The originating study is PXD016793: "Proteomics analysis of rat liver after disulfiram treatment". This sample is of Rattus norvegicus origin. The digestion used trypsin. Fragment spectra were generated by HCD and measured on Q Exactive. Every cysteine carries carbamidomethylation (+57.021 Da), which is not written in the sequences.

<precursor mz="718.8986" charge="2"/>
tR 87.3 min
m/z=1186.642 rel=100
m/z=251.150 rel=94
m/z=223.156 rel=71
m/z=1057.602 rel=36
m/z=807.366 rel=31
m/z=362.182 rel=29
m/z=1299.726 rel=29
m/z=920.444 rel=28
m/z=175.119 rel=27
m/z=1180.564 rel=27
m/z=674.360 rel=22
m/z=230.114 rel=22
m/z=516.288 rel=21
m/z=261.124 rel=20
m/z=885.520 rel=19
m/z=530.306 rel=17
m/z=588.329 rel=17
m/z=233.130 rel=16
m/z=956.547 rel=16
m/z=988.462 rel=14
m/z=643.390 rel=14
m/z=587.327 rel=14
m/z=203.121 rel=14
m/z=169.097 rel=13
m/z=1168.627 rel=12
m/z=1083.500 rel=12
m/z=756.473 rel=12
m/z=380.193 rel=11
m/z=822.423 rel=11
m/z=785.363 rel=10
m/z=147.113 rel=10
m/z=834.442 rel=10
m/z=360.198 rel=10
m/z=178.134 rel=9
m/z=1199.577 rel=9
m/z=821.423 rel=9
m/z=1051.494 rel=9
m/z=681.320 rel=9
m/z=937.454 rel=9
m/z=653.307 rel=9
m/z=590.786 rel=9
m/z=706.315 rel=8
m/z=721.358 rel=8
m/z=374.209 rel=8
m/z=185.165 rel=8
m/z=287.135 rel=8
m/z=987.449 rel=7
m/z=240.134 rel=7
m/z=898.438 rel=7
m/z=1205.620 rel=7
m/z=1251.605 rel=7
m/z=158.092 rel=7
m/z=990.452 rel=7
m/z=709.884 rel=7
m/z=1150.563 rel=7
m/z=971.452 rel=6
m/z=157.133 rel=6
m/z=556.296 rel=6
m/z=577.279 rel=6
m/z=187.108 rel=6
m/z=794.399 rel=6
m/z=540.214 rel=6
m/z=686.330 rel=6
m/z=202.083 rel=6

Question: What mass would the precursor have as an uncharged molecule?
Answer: Subtract 1.00728 from the m/z and multiply the result by 2: 1435.783 Da.

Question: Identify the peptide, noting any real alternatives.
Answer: HLETAEILGANIR (very strong)

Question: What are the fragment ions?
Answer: y1-NH3 at 158.092; y1 at 175.119; a2 at 223.156; b2 at 251.150; b3-H2O at 362.182; b3 at 380.193; y5 at 530.306; y6 at 643.390; b6 at 681.320; parent-H2O²⁺ at 709.884; y7 at 756.473; b7 at 794.399; y8 at 885.520; y9 at 956.547; y10 at 1057.602; y11-H2O at 1168.627; y11 at 1186.642; y12 at 1299.726
Looks chimeric with: LTGFHETSNINDFSAGVANR [z=3] - y3 at 360.198; y5 at 516.288; y6 at 587.327; y7 at 674.360; y8 at 821.423; b9 at 987.449